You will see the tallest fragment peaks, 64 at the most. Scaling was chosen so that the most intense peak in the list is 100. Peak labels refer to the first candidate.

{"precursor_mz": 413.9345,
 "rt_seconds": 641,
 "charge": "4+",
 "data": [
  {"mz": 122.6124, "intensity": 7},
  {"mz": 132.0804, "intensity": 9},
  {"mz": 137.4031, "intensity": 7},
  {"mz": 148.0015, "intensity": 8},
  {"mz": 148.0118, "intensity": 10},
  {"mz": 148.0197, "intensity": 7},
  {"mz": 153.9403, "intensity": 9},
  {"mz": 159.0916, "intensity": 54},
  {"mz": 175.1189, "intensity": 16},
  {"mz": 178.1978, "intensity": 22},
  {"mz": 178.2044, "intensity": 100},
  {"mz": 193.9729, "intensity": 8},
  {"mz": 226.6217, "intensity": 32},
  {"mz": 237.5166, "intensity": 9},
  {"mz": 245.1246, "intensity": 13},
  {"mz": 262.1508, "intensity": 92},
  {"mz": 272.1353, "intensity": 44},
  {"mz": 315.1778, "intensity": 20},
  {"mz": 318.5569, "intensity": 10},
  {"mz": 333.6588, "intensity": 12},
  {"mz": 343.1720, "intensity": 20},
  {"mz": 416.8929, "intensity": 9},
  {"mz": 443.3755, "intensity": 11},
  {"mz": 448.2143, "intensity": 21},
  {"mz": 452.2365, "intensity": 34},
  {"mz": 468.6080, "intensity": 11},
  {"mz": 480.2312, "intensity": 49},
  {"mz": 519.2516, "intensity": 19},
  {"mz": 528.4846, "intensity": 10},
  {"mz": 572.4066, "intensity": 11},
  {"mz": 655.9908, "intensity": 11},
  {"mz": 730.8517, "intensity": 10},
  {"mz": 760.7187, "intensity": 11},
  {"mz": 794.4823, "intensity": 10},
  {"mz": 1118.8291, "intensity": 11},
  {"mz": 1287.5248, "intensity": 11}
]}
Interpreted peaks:
159.09 immonium W
175.12 y1
245.12 y2-NH3
262.15 y2
272.14 b2
315.18 a3
333.66 b5(2+)
343.17 b3
448.21 y4
452.24 a4
480.23 b4
519.25 y5
ID: RDAHWSEDHAADSR [very strong, 99%]
Mods: none | Molecular formula: C67H97N25O25 | Calculated monoisotopic mass: 1651.7087 Da | Intensity explained: 53% | Backbone bonds with an ion: 8 of 13 | From protein: ADP-ribose pyrophosphatase, mitochondrial (Nudt9, Q8BVU5) | Location: 335-348 | Residues the ladder does not order: R1-D2, S6-H9, A11-D12

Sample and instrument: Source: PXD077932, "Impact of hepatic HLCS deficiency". organism=Mus musculus. Sample details: run type: fraction series; material: liver; genotype: Hlcs floxed; time: 24 h fasted; tmt mix: eGFP-injected control and iCre-injected Hlcs liver knockout; fraction: 15. The peptides result from digestion with trypsin. Measured on Orbitrap Fusion Lumos (HCD).